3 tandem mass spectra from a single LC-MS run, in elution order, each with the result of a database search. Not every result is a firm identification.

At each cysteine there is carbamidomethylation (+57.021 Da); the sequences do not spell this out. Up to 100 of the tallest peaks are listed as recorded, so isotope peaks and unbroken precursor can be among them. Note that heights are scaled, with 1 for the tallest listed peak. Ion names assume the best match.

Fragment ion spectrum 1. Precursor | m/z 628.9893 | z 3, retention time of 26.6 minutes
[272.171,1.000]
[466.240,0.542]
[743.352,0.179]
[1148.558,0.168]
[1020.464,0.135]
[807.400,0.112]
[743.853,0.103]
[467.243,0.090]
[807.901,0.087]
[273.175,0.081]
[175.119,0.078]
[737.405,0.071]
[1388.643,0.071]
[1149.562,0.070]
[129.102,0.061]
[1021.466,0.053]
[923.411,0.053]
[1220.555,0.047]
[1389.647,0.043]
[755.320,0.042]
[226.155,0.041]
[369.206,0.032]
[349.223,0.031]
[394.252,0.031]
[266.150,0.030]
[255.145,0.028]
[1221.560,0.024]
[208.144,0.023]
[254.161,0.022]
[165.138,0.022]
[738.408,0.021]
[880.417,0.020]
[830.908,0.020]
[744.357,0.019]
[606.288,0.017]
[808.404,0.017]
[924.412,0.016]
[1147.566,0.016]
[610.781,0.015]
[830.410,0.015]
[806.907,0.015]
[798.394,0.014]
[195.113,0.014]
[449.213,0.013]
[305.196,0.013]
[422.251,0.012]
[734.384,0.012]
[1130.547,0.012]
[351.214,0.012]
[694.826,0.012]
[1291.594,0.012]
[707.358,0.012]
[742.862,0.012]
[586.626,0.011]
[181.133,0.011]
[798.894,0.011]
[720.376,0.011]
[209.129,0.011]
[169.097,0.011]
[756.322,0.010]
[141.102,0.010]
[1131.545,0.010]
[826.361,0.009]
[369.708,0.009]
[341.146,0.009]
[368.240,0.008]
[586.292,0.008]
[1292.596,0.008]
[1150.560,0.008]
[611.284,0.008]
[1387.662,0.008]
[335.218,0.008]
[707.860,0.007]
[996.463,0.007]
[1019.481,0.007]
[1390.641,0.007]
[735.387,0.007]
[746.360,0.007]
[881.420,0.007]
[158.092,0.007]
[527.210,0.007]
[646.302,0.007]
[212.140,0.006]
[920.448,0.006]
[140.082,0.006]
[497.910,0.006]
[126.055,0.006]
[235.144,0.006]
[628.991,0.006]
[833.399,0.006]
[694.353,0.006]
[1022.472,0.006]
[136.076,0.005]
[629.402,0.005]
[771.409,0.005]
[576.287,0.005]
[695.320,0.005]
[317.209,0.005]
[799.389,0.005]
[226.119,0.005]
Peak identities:
- 175.119: y1
- 272.171: y2
- 737.405: y6
- 369.206: y6(2+)
- 746.360: y14(2+)
- 830.410: y16(2+)
- 586.292: y17(3+)
- 226.155: b2
- 734.384: b8
- 920.448: b10
- 1148.558: b12
- 807.400: b16(2+)
- 158.092: y1-NH3
- 254.161: y2-H2O
- 255.145: y2-NH3
- 720.376: y6-NH3
- 208.144: b2-H2O
- 209.129: b2-NH3
- 305.196: b3-H2O
- 1130.547: b12-H2O
- 798.394: b16-H2O(2+)
- 628.991: precursor(3+)
- 141.102: internal PA-CO
- 169.097: internal PA
- 195.113: internal PP
- 226.119: internal PAG
- 266.150: internal PPA
- 341.146: internal PAGN(+0.98)
- 351.214: internal PPR
- 466.240: internal DPPR
- 527.210: internal PAGN(+0.98)GE
- 273.175: y2 M+1
- 369.708: y6(2+) M+1
- 467.243: internal DPPR M+1
- 586.626: y17(3+) M+1
- 735.387: b8 M+1
- 738.408: y6 M+1
- 798.894: b16-H2O(2+) M+1
- 799.389: b16-H2O(2+) M+2
- 807.901: b16(2+) M+1
- 808.404: b16(2+) M+2
- 830.908: y16(2+) M+1
- 1131.545: b12-H2O M+1
- 1149.562: b12 M+1
- 1150.560: b12 M+2
Interpretation: KPPAPAGN(+0.98)GELDPPRDPR - 75%; something else - 25%

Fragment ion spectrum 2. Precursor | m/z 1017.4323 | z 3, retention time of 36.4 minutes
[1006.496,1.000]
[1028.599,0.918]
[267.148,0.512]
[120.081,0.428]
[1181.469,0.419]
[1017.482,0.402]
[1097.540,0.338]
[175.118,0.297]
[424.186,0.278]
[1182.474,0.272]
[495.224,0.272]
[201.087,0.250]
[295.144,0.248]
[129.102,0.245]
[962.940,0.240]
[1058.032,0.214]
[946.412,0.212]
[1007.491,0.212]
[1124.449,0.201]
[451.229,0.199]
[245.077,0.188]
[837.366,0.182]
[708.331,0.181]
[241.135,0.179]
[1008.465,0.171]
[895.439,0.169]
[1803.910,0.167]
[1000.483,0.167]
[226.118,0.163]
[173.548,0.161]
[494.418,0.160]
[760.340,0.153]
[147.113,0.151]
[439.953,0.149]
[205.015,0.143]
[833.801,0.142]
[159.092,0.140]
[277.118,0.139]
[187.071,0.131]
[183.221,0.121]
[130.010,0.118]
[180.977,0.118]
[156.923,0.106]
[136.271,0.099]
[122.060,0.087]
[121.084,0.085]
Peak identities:
- 175.118: y1
- 451.229: y3
- 226.118: y3(2+)
- 708.331: y5
- 837.366: y6
- 1124.449: y9
- 1181.469: y10
- 295.144: b2
- 424.186: b3
- 495.224: b4
- 267.148: a2
- 120.081: imm F
- 121.084: imm F M+1
- 1182.474: y10 M+1
Interpretation: FFEALGSGDKDSVAEADEGGDDEQEFER with an M+1 precursor - 90%
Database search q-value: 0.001

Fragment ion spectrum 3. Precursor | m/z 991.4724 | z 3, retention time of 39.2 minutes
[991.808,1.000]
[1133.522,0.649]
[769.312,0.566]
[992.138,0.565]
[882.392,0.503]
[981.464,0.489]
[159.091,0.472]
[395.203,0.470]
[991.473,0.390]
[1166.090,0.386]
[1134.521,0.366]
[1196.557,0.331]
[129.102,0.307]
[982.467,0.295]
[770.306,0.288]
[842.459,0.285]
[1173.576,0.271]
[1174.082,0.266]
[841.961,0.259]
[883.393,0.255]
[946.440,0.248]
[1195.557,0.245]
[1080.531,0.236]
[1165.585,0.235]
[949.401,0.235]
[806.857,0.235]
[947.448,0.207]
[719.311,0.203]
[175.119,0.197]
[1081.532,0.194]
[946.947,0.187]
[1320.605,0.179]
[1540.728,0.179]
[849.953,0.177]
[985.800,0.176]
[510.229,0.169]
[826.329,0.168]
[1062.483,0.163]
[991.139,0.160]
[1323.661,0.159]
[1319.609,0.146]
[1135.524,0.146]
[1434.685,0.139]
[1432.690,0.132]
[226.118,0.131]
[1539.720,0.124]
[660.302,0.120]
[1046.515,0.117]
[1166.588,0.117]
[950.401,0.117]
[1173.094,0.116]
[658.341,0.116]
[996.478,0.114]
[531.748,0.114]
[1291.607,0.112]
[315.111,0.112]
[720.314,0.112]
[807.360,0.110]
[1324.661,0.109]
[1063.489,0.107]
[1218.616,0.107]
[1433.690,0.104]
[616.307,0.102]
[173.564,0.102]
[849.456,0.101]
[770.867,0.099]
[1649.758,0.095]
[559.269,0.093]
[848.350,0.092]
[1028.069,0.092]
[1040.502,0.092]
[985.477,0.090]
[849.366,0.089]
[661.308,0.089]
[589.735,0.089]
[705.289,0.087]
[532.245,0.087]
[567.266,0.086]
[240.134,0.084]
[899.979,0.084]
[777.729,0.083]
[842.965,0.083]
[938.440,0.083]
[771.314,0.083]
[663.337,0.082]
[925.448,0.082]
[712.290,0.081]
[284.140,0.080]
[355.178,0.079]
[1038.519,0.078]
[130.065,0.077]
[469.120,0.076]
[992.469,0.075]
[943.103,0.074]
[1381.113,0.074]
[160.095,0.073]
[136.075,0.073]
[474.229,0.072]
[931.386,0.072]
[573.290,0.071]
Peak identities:
- 175.119: y1
- 395.203: y3
- 510.229: y4
- 712.290: y6
- 769.312: y7
- 882.392: y8
- 981.464: y9
- 1080.531: y10
- 1195.557: y11
- 1323.661: y12
- 1539.720: y14
- 719.311: b6
- 848.350: b7
- 949.401: b8
- 1062.483: b9
- 531.748: b9(2+)
- 1133.522: b10
- 567.266: b10(2+)
- 1319.609: b11
- 660.302: b11(2+)
- 1432.690: b12
- 946.440: b16(2+)
- 1434.685: y13-H2O
- 931.386: b8-H2O
- 1291.607: a11
- 985.477: precursor-NH3(3+)
- 991.139: precursor(3+)
- 136.075: imm Y
- 159.091: imm W
- 160.095: imm W M+1
- 532.245: b9(2+) M+1
- 720.314: b6 M+1
- 883.393: y8 M+1
- 946.947: b16(2+) M+1
- 947.448: b16(2+) M+2
- 950.401: b8 M+1
- 982.467: y9 M+1
- 991.473: precursor(3+) M+1
- 991.808: precursor(3+) M+2
- 992.138: precursor(3+) M+3
- 1063.489: b9 M+1
- 1081.532: y10 M+1
- 1134.521: b10 M+1
- 1135.524: b10 M+2
- 1196.557: y11 M+1
- 1320.605: b11 M+1
- 1324.661: y12 M+1
- 1433.690: b12 M+1
- 1540.728: y14 M+1
Interpretation: FNRDADETIAWISEKDVVLGSDDYGR with an M+1 precursor - 99%
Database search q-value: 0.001

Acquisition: enzyme=trypsin. Acquired on Orbitrap Fusion.